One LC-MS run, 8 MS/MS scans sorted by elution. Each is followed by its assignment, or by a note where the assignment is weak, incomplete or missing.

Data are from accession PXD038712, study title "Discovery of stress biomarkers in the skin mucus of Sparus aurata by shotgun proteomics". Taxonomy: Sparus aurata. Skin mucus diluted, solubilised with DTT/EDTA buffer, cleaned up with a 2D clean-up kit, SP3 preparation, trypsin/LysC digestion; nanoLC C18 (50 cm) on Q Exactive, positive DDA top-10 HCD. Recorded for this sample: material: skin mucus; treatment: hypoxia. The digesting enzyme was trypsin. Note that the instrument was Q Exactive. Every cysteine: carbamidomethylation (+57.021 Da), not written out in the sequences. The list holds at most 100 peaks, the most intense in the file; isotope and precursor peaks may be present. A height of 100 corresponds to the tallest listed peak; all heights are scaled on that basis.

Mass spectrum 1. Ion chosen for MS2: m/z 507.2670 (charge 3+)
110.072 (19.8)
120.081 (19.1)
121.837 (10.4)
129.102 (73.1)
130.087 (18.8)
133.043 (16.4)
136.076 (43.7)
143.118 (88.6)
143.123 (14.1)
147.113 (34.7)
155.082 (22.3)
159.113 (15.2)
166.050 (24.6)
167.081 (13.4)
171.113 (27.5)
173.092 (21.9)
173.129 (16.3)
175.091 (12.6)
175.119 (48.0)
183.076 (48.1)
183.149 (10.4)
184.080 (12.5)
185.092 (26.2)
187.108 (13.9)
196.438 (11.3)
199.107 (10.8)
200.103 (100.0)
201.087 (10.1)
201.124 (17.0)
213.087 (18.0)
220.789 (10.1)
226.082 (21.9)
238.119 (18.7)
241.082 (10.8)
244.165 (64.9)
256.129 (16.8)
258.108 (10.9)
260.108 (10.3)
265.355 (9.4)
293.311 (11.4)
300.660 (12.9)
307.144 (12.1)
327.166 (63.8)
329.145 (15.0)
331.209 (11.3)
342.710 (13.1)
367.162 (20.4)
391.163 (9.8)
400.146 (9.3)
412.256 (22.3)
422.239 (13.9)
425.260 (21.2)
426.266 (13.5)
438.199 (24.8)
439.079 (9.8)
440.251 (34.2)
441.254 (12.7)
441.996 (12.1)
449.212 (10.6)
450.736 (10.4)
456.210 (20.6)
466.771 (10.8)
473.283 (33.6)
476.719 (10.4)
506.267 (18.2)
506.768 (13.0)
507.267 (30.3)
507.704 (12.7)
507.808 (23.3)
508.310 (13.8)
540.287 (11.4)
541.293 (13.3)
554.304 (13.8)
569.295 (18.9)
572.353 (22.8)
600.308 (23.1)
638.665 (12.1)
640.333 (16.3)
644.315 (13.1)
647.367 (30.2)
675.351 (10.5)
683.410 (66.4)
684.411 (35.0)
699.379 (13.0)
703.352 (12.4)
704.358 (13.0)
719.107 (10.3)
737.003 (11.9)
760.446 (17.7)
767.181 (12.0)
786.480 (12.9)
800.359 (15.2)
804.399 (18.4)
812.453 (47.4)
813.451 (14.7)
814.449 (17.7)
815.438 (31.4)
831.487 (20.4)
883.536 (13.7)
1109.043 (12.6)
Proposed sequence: AVENSSTAIAIRCK
Posterior probability: 0.90
Also possible: none in contention
Modified residues: only the fixed ones
Order taken from the database: A1-V2, E3-S6, A10-R12
Peak assignments:
147.113,y1+
307.144,y2+
647.367,y5+
760.446,y6+
831.487,y7+
466.771,y8++
675.351,y12++
171.113,b2+
129.102,y1-H2O+
130.087,y1-NH3+
143.118,a2+
507.267,p+++
133.043,imm C(cam)
Probable second peptide in the scan: KVINQETYDHIR (3+, m/z 505.94): y1+ 175.119, y3+ 425.260, y4+ 540.287, y5+ 703.352, y6+ 804.399, b7+ 813.451

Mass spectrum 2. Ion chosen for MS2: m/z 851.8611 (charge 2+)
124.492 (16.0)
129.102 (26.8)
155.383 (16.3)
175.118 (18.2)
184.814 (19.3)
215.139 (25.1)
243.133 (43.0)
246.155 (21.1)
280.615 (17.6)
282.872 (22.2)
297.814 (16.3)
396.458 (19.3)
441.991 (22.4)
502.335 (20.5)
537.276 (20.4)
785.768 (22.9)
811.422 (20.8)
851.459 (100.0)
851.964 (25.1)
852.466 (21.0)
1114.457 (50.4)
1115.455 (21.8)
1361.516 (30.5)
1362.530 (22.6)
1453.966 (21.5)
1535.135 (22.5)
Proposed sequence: ELVSCSNCTDYQAR
Posterior probability: 0.90
Also possible: none in contention
Modified residues: only the fixed ones
Order taken from the database: E1-L2, S4-C5, S6-D10, Y11-Q12
Peak assignments:
175.118,y1+
246.155,y2+
537.276,y4+
1114.457,y9+
1361.516,y11+
243.133,b2+
215.139,a2+
1115.455,y9+ iso1
1362.530,y11+ iso1

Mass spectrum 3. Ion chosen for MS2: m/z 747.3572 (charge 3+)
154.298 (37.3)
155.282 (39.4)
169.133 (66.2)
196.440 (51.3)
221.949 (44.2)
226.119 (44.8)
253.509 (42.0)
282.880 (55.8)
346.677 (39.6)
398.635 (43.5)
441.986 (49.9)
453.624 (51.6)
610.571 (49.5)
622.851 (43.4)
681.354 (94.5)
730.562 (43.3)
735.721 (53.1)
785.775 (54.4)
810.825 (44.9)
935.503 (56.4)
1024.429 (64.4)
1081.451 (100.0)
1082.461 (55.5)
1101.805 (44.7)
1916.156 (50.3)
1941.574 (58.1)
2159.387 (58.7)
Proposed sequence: ESSSRFQDSGPQGPVGSVYQK
Posterior probability: 0.60
Also possible: none in contention
Peak assignments:
681.354,y6+
1024.429,b9+
1081.451,b10+
1082.461,b10+ iso1

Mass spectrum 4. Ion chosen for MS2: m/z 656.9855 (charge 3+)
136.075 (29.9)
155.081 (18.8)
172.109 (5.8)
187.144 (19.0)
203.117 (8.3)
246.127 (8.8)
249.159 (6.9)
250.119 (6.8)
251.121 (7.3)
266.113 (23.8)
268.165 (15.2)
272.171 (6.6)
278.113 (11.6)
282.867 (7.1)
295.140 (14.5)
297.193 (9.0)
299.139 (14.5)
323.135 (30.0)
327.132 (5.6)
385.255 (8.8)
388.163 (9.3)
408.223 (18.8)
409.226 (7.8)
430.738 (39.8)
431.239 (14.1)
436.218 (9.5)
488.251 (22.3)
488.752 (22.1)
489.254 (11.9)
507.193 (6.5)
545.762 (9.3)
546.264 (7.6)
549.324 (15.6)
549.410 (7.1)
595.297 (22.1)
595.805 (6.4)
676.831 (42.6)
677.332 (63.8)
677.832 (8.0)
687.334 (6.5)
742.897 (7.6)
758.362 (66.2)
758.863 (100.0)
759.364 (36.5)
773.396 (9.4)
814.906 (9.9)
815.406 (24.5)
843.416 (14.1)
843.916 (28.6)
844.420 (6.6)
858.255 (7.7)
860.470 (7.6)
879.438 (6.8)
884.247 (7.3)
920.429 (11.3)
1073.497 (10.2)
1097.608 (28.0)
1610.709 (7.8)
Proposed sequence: EGPGLYYVDDNGTRLSGR
Posterior probability: 0.90
Also possible: none in contention
Modified residues: none
Order taken from the database: E1-P3, N11-R18
Peak assignments:
860.470,y8+
430.738,y8++
488.251,y9++
545.762,y10++
595.297,y11++
676.831,y12++
758.362,y13++
814.906,y14++
843.416,y15++
1073.497,y10-NH3+
266.113,b3-H2O+
323.135,b4-H2O+
436.218,b5-H2O+
268.165,internal PGL
136.075,imm Y
431.239,y8++ iso1
488.752,y9++ iso1
489.254,y9++ iso2
546.264,y10++ iso1
595.805,y11++ iso1
677.332,y12++ iso1
677.832,y12++ iso2
758.863,y13++ iso1
759.364,y13++ iso2

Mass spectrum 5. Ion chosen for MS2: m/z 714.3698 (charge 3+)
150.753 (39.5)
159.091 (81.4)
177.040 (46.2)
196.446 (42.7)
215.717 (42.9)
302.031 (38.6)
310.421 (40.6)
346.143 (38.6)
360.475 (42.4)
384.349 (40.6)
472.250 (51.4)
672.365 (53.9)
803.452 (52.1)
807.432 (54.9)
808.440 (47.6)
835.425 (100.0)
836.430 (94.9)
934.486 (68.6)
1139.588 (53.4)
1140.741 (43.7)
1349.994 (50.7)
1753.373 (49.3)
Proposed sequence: VRTDVTYPAGFMDVISIEK
Posterior probability: 0.90
Also possible: none in contention
Modified residues: none
Order taken from the database: V1-D4, V5-T6, P8-F11, D13-K19
Peak assignments:
803.452,y7+
934.486,y8+
472.250,b4+
672.365,b6+
835.425,b7+
807.432,a7+
346.143,internal MDV
808.440,a7+ iso1
836.430,b7+ iso1

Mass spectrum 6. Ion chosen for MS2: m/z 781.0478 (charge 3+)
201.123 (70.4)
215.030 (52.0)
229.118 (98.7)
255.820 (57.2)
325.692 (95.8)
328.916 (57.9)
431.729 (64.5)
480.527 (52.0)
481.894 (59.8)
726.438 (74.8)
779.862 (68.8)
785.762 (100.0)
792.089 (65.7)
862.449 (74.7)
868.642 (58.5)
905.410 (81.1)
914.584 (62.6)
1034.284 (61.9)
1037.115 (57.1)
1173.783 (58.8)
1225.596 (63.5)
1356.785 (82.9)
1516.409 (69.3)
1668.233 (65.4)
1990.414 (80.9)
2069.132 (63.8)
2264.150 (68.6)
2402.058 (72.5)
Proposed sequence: DLLWYACDLTLDPDTAFRR
Posterior probability: 0.60
Also possible: none in contention
Peak assignments:
325.692,y5++
862.449,y7+
431.729,y7++
229.118,b2+
201.123,a2+

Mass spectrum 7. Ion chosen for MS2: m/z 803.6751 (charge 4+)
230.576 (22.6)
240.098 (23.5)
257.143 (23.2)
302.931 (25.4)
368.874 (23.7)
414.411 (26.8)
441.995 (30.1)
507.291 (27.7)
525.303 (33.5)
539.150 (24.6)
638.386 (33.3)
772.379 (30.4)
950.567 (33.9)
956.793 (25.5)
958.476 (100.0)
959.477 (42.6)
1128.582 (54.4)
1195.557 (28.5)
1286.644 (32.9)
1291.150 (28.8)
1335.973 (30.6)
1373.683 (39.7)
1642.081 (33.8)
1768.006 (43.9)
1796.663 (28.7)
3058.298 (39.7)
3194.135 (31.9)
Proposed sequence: IPQSVLLQAQQELLNYSGTGISVLEMSHR
Posterior probability: 0.90
Also possible: none in contention
Modified residues: none
Order taken from the database: I1-V5, L7-A9, Q10-Y16, G18-T19, G20-I21, S22-V23, L24-R29
Peak assignments:
772.379,y6+
958.476,y8+
1128.582,y10+
1286.644,y12+
1373.683,y13+
525.303,b5+
638.386,b6+
950.567,b9+
507.291,b5-H2O+
959.477,y8+ iso1

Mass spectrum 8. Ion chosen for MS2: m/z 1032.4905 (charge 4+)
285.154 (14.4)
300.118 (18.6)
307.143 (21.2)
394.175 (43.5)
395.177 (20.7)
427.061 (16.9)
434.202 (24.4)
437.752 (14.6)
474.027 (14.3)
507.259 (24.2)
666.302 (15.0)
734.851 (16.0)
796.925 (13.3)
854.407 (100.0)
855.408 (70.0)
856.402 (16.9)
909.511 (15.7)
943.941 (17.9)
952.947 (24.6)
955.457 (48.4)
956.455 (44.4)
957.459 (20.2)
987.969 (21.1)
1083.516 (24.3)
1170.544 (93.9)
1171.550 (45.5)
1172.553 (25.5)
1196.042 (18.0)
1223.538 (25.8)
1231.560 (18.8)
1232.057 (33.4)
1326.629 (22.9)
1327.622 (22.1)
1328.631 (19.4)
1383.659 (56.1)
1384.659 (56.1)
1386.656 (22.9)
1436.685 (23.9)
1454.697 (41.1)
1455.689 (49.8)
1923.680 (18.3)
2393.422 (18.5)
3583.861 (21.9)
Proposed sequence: FTGQQINEAACDLAREVANEGDALVAGGVSQTPSYLSCK
Posterior probability: 0.90
Also possible: none in contention
Modified residues: only the fixed ones
Order taken from the database: F1-Q4, Q5-A18, N19-V25, G28-V29, P33-Y35, C38-K39
Peak assignments:
307.143,y2+
394.175,y3+
507.259,y4+
854.407,y7+
955.457,y8+
1083.516,y9+
1170.544,y10+
1326.629,y12+
1383.659,y13+
1454.697,y14+
434.202,b4+
987.969,b18++
1436.685,y14-H2O+
943.941,b17-NH3++
285.154,internal VAN
395.177,y3+ iso1
855.408,y7+ iso1
956.455,y8+ iso1
957.459,y8+ iso2
1171.550,y10+ iso1
1172.553,y10+ iso2
1327.622,y12+ iso1
1328.631,y12+ iso2
1384.659,y13+ iso1
1455.689,y14+ iso1